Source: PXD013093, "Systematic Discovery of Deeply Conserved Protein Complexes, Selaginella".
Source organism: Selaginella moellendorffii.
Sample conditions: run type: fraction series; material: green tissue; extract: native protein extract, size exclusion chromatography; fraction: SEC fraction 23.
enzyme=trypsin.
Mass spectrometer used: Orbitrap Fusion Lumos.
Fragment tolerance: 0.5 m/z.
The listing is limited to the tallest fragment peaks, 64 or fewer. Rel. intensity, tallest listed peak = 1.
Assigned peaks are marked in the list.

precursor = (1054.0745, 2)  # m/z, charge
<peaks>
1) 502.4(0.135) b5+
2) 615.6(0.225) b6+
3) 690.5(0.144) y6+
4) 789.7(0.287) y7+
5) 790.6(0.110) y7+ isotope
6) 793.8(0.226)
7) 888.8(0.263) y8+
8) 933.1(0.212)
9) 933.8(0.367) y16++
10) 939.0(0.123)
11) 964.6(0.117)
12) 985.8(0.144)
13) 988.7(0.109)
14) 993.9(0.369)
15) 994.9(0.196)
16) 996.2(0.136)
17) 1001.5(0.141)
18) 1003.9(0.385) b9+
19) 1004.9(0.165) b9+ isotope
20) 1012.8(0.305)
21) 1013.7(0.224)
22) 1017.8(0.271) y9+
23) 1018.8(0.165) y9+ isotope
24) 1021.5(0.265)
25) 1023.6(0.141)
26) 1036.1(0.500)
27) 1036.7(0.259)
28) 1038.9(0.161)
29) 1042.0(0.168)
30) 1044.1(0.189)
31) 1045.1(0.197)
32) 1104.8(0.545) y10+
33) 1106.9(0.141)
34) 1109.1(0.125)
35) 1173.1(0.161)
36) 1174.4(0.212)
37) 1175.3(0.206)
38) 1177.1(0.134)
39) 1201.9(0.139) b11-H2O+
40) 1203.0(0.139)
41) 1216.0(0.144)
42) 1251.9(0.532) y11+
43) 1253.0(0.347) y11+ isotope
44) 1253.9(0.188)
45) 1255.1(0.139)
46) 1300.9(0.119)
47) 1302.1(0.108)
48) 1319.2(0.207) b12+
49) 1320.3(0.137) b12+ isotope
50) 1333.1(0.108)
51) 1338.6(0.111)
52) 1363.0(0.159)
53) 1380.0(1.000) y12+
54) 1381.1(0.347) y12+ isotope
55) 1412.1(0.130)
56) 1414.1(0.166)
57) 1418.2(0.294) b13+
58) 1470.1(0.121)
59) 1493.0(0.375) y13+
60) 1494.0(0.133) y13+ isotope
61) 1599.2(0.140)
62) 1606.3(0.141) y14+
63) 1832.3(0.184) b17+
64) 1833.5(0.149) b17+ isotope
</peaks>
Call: ALGLFLIQFSEVVEDAVTR
Confidence in the match: 0.99
Mods: none; Error: -0.8 ppm; Explained intensity: 50%; Backbone bonds with an ion: 11 of 18; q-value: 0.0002